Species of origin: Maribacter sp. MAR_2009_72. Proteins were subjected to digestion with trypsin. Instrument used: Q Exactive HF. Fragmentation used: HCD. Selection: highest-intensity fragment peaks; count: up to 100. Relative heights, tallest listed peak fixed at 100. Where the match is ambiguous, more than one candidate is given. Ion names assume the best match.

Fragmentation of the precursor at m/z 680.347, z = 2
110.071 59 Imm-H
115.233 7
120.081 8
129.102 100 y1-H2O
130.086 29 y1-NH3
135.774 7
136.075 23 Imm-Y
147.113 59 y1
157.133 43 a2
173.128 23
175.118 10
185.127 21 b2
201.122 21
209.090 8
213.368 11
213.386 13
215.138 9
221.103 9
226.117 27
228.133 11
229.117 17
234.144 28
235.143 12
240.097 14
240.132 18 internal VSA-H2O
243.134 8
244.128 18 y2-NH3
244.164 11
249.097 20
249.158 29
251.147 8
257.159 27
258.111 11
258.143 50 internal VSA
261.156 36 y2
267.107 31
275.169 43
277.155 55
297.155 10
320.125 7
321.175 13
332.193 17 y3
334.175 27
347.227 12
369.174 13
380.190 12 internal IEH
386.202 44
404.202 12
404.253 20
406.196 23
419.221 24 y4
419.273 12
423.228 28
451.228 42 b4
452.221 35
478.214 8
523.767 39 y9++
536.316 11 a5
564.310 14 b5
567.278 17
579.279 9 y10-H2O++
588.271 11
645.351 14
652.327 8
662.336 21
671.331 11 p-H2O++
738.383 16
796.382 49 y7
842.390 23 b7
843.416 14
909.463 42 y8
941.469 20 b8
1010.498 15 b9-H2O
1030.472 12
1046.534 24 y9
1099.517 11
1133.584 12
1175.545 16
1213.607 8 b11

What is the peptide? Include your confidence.
* AIEHIDYVSANK [99%]

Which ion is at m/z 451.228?
The ion b4 gives the peak at m/z 451.228; it corresponds to the first 4 residues (AIEH), charge 1+.

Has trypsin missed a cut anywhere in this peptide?
Zero.